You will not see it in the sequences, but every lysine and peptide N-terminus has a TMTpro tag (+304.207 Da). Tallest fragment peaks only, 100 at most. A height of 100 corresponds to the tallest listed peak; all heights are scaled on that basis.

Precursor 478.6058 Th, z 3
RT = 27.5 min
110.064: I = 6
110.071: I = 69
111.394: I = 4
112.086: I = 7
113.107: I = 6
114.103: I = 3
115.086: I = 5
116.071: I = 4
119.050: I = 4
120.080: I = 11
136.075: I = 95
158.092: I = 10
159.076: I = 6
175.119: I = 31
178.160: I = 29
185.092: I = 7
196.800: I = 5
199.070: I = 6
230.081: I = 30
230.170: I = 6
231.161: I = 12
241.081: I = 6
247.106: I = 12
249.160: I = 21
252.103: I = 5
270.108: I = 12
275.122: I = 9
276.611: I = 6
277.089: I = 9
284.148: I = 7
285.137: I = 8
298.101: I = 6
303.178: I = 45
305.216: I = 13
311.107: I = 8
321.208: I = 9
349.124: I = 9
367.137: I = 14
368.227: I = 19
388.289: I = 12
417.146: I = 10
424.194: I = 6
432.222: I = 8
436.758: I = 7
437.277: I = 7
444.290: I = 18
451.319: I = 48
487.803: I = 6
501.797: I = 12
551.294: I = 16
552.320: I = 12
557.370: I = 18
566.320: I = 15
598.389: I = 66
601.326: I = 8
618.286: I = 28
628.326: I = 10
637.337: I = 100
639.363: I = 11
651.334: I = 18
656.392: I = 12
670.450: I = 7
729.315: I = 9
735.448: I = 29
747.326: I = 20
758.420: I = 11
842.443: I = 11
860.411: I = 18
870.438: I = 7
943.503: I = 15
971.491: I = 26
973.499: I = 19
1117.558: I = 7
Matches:
- RLLEGEEQR (very high, 99%)
Molecular formula: C54[13C]7H105N17[15N]2O20 | Calculated mass: 1432.7959 Da | Intensity explained: 23% | Bonds covered: 8 of 8 | Measured neutral mass: 1432.796 Da | Residues whose order the peaks leave open: none
Fragment ions:
- y1, 175.119
- y2, 303.178
- y3, 432.222
- y5, 618.286
- y6, 747.326
- y7, 860.411
- y8, 973.499
- b1^2+, 231.161
- b5^2+, 437.277
- b6^2+, 501.797
- b7^2+, 566.320
- y1-17, 158.092
- y6-18, 729.315
- b2-17, 557.370
- immonium R-17, 112.086
- cleaved tag, 305.216

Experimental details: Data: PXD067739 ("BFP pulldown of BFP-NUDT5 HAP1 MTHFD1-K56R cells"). Derived from Homo sapiens. Proteins were digested with trypsin. Acquisition: HCD on Orbitrap Fusion Lumos.